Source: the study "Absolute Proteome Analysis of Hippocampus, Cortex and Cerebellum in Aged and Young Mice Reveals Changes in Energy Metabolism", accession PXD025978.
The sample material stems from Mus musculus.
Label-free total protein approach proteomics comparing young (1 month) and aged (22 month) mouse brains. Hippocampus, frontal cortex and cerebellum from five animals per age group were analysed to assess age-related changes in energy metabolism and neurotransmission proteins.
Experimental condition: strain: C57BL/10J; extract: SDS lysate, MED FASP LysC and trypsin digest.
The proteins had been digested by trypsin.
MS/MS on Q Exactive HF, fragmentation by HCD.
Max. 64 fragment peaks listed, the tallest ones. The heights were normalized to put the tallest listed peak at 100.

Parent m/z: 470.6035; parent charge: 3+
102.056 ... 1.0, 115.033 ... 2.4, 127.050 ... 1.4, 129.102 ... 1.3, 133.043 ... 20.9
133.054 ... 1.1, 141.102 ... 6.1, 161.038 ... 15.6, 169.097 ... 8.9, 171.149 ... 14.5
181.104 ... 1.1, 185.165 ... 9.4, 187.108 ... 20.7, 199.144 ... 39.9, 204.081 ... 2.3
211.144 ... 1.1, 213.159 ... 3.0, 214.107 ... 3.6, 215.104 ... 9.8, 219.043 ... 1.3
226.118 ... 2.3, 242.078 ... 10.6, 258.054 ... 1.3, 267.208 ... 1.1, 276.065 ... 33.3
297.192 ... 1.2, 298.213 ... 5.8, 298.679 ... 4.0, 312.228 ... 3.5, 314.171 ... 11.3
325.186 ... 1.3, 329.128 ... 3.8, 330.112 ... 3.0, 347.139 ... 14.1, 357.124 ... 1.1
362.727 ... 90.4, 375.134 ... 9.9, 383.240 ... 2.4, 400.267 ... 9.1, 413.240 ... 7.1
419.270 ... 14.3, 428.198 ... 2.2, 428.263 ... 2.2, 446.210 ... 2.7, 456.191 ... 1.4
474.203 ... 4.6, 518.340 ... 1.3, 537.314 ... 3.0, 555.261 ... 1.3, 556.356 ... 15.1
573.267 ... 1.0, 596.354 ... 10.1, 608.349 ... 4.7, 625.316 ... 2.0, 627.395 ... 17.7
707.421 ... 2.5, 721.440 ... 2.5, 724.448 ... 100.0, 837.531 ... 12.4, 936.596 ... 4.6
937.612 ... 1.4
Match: GCDVVVIPAGVPRK
Assignment confidence: 0.99
PTMs: none
Monoisotopic mass: 1408.7861 Da
Explained intensity: 89%
Bond coverage: 9 of 13
Protein: Malate dehydrogenase, mitochondrial (Mdh2, P08249)
Protein positions: 92-105
Order not shown by the fragments: G1-C2, G10-V11, P12-K14
Fragment ions:
129.102: y1-H2O
133.043: a2
141.102: internal PA-CO
161.038: b2
169.097: internal PA
171.149: internal VV-CO
185.165: internal VI-CO
187.108: internal DV-CO
199.144: internal VV
211.144: internal IP
213.159: internal VI
215.104: internal DV
219.043: internal CD
226.118: internal PAG
258.054: b3-H2O
276.065: b3
298.213: internal VVV
312.228: internal VVI
314.171: internal DVV
325.186: internal PAGV
347.139: a4
357.124: b4-H2O
362.727: y7^2
375.134: b4
383.240: y3-NH3
400.267: y3
413.240: internal DVVV
419.270: y8^2
446.210: a5
456.191: b5-H2O
474.203: b5
518.340: y10^2
555.261: b6-H2O
556.356: y5
573.267: b6
627.395: y6
707.421: y7-NH3
724.448: y7
837.531: y8
936.596: y9